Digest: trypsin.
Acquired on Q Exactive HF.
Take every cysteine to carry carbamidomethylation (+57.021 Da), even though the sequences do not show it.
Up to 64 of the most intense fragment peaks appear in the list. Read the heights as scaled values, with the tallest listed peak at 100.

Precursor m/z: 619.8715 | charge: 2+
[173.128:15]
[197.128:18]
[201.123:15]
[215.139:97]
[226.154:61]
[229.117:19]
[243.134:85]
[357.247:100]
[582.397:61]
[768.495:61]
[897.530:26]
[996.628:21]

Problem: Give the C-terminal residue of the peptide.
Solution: That is lysine (K).

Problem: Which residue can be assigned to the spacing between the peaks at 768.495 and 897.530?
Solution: The gap is 129.035, which matches glutamate (E), residue mass 129.043.

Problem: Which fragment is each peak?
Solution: 197.128 = int VP | 201.123 = int VE-CO | 215.139 = a2 | 226.154 = int PK | 229.117 = int VE | 243.134 = b2 | 357.247 = y3 | 582.397 = y5 | 768.495 = y7 | 897.530 = y8 | 996.628 = y9

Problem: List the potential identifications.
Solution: ELVESVPKPLK
Chance of being right: 0.99

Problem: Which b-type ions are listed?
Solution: b2.